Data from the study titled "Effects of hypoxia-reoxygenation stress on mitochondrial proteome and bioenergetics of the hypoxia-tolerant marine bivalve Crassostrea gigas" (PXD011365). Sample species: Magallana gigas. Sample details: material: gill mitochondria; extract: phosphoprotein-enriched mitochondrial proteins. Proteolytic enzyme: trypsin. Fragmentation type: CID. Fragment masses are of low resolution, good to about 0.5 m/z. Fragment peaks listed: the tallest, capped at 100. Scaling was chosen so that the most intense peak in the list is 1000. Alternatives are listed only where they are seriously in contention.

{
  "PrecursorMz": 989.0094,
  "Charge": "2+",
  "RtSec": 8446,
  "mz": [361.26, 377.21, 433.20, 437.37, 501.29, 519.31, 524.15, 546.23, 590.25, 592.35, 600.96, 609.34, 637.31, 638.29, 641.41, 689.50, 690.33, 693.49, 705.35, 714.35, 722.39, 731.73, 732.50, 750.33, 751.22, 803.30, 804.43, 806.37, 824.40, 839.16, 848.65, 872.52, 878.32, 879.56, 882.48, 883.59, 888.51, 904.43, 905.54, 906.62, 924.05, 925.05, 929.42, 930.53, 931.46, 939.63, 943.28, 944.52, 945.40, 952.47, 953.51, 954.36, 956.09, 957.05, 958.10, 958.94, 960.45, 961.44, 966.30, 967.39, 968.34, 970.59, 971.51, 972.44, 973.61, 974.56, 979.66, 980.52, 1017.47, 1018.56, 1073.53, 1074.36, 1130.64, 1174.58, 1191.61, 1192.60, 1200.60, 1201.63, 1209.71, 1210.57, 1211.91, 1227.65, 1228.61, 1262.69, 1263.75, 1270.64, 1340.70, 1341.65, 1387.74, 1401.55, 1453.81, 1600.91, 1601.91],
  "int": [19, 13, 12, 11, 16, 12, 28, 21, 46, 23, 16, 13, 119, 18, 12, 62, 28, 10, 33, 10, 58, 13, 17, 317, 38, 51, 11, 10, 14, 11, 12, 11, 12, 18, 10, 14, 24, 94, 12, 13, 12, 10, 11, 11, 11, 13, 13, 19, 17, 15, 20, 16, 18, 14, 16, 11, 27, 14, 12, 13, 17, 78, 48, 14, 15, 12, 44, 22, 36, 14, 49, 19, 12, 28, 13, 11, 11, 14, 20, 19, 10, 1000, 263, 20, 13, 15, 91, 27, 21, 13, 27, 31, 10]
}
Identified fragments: [(590.25, "y5"), (689.50, "y6"), (803.30, "y7"), (904.43, "y8"), (1017.47, "y9"), (1227.65, "y11"), (1340.70, "y12"), (1453.81, "y13"), (524.15, "b4"), (637.31, "b5"), (750.33, "b6"), (960.45, "b8"), (1073.53, "b9"), (1174.58, "b10"), (1387.74, "b12"), (1600.91, "b14"), (722.39, "a6"), (638.29, "b5 M+1"), (690.33, "y6 M+1"), (751.22, "b6 M+1"), (804.43, "y7 M+1"), (905.54, "y8 M+1"), (961.44, "b8 M+1"), (1018.56, "y9 M+1"), (1074.36, "b9 M+1"), (1228.61, "y11 M+1"), (1341.65, "y12 M+1"), (1601.91, "b14 M+1")]
Leading candidate: C[+57.0215]AEYLIPLLTNVNVSDR
Posterior probability: 99%
Molecular formula: C86H141N23O28S | Mass error: +0.3 ppm | Share of listed intensity explained: 70% | Cleavages seen: 9 of 16 | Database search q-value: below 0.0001 | Measured neutral mass: 1976.004 Da | Order taken from the database: C1-Y4, P7-L8, N13-V14, S15-R17